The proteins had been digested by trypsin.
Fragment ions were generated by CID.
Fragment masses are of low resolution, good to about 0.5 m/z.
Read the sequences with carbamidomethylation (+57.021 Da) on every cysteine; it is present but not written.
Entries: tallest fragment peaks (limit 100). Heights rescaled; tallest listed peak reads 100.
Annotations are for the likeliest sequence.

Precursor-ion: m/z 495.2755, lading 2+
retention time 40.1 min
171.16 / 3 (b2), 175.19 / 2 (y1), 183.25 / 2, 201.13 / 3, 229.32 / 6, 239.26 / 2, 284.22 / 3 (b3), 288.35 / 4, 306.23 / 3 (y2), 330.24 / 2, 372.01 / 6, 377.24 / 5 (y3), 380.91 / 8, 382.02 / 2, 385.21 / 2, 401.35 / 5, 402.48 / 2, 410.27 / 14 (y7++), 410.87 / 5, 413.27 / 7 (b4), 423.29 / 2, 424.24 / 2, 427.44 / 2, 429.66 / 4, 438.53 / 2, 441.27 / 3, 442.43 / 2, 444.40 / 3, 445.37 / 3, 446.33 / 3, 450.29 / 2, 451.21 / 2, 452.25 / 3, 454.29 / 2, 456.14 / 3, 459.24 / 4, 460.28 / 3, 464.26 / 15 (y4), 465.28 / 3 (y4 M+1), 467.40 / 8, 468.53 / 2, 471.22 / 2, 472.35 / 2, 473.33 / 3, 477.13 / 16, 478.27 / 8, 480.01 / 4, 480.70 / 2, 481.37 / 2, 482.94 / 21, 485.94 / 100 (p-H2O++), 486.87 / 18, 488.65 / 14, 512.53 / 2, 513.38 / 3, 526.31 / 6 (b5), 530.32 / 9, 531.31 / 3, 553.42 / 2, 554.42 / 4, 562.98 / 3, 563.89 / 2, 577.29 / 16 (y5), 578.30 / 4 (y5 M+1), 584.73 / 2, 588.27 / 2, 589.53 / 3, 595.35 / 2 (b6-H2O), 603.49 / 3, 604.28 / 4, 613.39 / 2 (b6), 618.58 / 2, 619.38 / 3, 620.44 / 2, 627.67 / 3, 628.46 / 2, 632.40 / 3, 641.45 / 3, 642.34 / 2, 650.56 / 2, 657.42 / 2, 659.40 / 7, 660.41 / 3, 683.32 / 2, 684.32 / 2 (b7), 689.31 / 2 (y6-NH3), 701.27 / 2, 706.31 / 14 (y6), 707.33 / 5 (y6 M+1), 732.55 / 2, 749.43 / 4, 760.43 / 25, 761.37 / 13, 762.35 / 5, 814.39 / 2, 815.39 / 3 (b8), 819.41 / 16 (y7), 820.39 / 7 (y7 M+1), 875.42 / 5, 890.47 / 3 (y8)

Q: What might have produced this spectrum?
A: VALELSAMR
Match probability: 0.99
Other possibilities: none

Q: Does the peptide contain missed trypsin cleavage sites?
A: No missed sites.

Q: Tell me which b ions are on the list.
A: b2, b3, b4, b5, b6, b7 and b8.